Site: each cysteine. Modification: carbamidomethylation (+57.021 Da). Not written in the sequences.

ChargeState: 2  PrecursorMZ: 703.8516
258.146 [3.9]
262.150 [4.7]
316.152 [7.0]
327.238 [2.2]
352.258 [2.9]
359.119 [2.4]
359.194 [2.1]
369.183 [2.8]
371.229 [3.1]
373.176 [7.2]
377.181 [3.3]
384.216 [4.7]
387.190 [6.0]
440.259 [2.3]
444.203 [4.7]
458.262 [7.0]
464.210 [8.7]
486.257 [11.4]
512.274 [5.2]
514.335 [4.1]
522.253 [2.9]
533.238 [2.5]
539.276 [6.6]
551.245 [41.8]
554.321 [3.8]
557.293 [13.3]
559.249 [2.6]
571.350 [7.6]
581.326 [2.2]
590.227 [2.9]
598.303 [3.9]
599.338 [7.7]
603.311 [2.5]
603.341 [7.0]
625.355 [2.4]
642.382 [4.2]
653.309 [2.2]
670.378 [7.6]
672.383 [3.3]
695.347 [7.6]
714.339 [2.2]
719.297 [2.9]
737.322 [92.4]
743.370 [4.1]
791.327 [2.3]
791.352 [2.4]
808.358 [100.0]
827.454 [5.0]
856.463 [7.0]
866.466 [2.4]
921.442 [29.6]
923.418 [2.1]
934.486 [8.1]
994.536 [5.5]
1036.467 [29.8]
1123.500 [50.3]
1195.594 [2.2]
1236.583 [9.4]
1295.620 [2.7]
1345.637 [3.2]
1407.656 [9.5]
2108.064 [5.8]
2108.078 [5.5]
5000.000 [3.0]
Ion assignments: 262.15 [y2 +SR], 377.18 [y3 +D], 464.21 [y4 +S], 551.25 [y5 +S], 737.32 [y6 +W], 808.36 [y7 +A], 921.44 [y8 +L], 1036.47 [y9 +D], 1123.50 [y10 +S], 1236.58 [y11 +I], 371.23 [b4], 486.26 [b5 +D], 599.34 [b6 +L], 670.38 [b7 +A], 856.46 [b8 +W], 533.24 [y5-H2O], 791.33 [y7-NH3], 581.33 [b6-H2O], 458.26 [a5], 571.35 [a6], 642.38 [a7], 695.35 [precursor-NH3++], 258.15 [int. GIS], 316.15 [int. ISD], 387.19 [int. SDLA]
Proposed peptide: LGISDLAWSSDSR (firm, 99%)
Modifications: none
Theoretical neutral mass: 1405.6838 Da
Matched intensity: 74%
Bond coverage: 10 of 12
Stretches of unproven order: L1-G2, S12-R13

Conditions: The analysed material came from Adineta vaga. Experimental condition: material: whole animal soluble protein extract. The protein sample was treated with trypsin for digestion. The measurements were made on timsTOF Pro.